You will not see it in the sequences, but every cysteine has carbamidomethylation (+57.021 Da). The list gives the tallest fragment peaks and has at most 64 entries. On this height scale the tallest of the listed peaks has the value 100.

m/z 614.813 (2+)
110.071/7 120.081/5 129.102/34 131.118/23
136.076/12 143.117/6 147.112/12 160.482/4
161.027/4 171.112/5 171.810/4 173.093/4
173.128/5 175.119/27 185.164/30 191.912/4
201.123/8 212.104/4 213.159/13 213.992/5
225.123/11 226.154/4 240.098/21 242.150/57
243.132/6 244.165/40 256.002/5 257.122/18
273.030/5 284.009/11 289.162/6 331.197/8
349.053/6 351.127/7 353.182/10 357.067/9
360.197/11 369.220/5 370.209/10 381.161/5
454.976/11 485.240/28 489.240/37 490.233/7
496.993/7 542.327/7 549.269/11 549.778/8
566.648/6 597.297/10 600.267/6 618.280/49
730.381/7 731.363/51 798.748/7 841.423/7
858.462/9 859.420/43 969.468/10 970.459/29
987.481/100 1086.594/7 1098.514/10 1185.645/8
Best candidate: LQQQLQ(+0.98)EANR (firm, 99%)
Chemical formula: C50H85N17O19
Monoisotopic mass: 1227.6208 Da
Explained intensity: 57%
From protein: GA-binding protein subunit beta-2 (GABPB2, Q8TAK5)
Protein's organism: Homo sapiens
Precursor neutral mass: 1227.611 Da
Order taken from the database: L1-Q2
Peak labels:
110.071/7[?] 120.081/5[?] 129.102/34[?] 131.118/23[?]
136.076/12[?] 143.117/6[?] 147.112/12[?] 160.482/4[?]
161.027/4[?] 171.112/5[?] 171.810/4[?] 173.093/4[?]
173.128/5[?] 175.119/27[y1] 185.164/30[?] 191.912/4[?]
201.123/8[?] 212.104/4[?] 213.159/13[?] 213.992/5[?]
225.123/11[b2-NH3] 226.154/4[?] 240.098/21[?] 242.150/57[b2]
243.132/6[internal LQ(+0.98)] 244.165/40[?] 256.002/5[?] 257.122/18[internal QQ]
273.030/5[?] 284.009/11[?] 289.162/6[y2] 331.197/8[?]
349.053/6[?] 351.127/7[?] 353.182/10[b3-NH3] 357.067/9[?]
360.197/11[y3] 369.220/5[?] 370.209/10[b3] 381.161/5[?]
454.976/11[?] 485.240/28[y8-H2O 2+] 489.240/37[y4] 490.233/7[?]
496.993/7[?] 542.327/7[?] 549.269/11[y9-H2O 2+] 549.778/8[?]
566.648/6[?] 597.297/10[?] 600.267/6[y5-H2O] 618.280/49[y5]
730.381/7[?] 731.363/51[y6] 798.748/7[?] 841.423/7[y7-H2O]
858.462/9[?] 859.420/43[y7] 969.468/10[y8-H2O] 970.459/29[y8-NH3]
987.481/100[y8] 1086.594/7[?] 1098.514/10[y9-NH3] 1185.645/8[?]

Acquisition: The sample material stems from Homo sapiens. These are HCD spectra.